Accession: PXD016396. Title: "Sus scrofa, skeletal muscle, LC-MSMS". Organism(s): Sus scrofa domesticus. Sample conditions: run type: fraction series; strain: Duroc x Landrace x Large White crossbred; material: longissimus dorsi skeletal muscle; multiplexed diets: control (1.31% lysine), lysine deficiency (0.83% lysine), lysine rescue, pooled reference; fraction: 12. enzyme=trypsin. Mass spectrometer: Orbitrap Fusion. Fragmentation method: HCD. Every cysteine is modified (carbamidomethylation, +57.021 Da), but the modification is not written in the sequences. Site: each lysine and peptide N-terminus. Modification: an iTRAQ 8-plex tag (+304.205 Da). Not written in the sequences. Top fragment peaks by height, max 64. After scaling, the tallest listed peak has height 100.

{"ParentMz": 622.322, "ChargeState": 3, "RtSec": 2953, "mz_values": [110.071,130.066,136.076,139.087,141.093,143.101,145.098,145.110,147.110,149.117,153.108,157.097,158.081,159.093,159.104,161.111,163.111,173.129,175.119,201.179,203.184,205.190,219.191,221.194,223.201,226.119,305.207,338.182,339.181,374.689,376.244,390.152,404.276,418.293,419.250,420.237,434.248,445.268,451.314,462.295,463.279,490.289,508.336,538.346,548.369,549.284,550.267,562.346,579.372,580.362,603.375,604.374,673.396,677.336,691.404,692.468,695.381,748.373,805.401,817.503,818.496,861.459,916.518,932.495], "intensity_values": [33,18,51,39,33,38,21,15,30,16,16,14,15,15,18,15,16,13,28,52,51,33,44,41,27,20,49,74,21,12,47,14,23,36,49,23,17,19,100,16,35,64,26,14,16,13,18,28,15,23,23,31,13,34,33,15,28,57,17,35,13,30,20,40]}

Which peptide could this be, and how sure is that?
ASWSSLSM(+15.99)DEK (near certain)

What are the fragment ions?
{"imm W": 159.093, "intact tag": 305.207, "b1": 376.244, "b2-H2O": 445.268, "y1": 451.314, "b2": 463.279, "y2-H2O": 562.346, "y2": 580.362, "y3": 695.381, "b5-H2O": 805.401}